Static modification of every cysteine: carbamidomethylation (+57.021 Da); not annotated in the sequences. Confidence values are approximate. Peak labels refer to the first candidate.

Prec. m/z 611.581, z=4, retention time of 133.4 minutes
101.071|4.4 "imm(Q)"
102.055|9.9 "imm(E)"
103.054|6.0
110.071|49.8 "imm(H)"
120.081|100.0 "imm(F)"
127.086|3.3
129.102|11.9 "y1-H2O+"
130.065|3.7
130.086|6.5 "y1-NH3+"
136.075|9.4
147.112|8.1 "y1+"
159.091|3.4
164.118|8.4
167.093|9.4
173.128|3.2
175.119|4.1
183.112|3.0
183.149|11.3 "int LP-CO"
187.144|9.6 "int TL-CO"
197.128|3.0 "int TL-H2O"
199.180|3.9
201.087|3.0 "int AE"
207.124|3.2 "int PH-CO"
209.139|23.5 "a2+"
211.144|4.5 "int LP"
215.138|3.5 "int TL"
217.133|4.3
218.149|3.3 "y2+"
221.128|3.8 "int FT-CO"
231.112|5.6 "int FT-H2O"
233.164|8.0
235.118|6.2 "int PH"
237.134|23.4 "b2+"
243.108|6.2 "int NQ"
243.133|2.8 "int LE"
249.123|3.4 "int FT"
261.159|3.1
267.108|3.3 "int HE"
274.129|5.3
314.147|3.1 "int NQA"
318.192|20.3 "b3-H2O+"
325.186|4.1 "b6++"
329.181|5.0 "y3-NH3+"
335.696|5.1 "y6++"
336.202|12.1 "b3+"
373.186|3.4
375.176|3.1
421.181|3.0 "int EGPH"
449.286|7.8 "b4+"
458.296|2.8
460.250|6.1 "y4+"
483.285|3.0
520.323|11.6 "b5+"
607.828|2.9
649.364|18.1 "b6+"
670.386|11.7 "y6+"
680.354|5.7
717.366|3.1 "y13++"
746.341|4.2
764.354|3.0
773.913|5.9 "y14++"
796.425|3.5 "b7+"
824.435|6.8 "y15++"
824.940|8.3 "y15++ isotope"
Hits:
- HVVLAEFTLEGPHETLPINQAK (99%)
Formula: C111H175N29O33; Calculated mass: 2442.2907 Da; Bond coverage: 12 of 21; Order not shown by the fragments: H1-V2, E10-L16, P17-I18, N19-Q20

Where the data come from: The sample originates from Brugia malayi. Experimental condition: material: microfilariae; time: microfilariae; treatment: PNGase F deglycosylation in 18O water; extract: total tryptic peptides (no enrichment). The sample was digested using trypsin. The measurements used Q Exactive as the mass spectrometer and HCD for fragmentation.